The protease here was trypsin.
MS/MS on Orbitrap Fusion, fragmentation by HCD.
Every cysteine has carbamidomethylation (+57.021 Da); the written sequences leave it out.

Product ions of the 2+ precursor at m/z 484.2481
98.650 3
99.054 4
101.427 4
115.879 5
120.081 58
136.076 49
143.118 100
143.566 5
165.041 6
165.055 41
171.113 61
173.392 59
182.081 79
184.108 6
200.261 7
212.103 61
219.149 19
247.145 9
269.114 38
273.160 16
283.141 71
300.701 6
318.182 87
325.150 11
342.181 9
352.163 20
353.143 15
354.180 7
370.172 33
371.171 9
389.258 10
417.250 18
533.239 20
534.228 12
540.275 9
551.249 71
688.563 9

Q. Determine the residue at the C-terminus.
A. That is tyrosine (Y).

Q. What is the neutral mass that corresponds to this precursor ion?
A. 966.482 Da, obtained as 2 × (m/z − 1.00728).

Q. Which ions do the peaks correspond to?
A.
m/z 143.118: a2
m/z 318.182: b3
m/z 182.081: y1
m/z 283.141: int PNA
m/z 551.249: y5
m/z 212.103: int PN
m/z 171.113: b2
m/z 120.081: imm F
m/z 136.076: imm Y
m/z 269.114: y2
m/z 370.172: int PNAS
m/z 533.239: y5-H2O
m/z 219.149: int VF-CO
m/z 417.250: b4
m/z 389.258: a4
m/z 247.145: int VF
m/z 184.108: int PN-CO

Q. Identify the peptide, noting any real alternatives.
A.
1) AVFVPNASY (confidence 0.99)

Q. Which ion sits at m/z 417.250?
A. For m/z 417.250, the assignment is b4: the first 4 residues (AVFV), charge 1+.

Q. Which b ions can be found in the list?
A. b2, b3 and b4.

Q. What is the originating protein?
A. Periplasmic oligopeptide-binding protein (oppA, A0A0D8FXN5), residues 278 to 286.